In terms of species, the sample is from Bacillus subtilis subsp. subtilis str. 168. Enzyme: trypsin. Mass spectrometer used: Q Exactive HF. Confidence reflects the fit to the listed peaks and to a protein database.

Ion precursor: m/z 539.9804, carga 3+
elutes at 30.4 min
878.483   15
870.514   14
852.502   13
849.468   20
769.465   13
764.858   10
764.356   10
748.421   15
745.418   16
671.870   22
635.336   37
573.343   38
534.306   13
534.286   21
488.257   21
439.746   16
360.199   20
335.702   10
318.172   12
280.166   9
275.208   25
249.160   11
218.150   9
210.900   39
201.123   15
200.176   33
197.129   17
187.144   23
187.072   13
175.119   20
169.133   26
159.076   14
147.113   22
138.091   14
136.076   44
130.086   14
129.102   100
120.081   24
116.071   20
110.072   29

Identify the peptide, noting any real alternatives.
KTVLMPVTITGSDKK
Match probability: 99%

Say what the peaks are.
147.113 [y1], 275.208 [y2], 534.286 [y5], 635.336 [y6], 318.172 [y6(2+)], 748.421 [y7], 849.468 [y8], 745.418 [y14(2+)], 573.343 [b5], 335.702 [b6(2+)], 769.465 [b7], 870.514 [b8], 129.102 [y1-18], 130.086 [y1-17], 852.502 [b8-18], 534.306 [parent-17(3+)]